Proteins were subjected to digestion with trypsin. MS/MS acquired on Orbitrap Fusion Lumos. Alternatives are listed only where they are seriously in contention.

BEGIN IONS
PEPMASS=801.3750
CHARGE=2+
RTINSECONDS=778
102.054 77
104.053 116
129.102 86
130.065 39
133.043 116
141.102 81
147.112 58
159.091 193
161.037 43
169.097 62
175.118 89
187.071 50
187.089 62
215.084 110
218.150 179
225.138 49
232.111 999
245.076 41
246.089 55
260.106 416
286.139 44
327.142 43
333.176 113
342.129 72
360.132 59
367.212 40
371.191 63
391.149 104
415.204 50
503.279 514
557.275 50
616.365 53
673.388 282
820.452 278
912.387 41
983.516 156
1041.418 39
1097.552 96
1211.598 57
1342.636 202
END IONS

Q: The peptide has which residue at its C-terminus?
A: Lysine, symbol K.

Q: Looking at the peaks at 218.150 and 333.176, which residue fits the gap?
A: It works out to 115.026, which fits aspartate (D) (residue mass 115.027).

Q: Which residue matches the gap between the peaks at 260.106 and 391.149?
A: The interval measures 131.043 and matches methionine (M), residue mass 131.040.

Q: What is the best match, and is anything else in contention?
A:
1. C[+57.0215]VMNNYFGIGLDAK (high, 99%)

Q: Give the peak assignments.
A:
mz,ion
147.112,y1
218.150,y2
333.176,y3
503.279,y5
616.365,y6
673.388,y7
820.452,y8
983.516,y9
1097.552,y10
1211.598,y11
1342.636,y12
260.106,b2
391.149,b3
129.102,y1-H2O
133.043,a1
232.111,a2
187.071,internal DA
246.089,internal MN
286.139,internal GLD
360.132,internal MNN
104.053,immonium M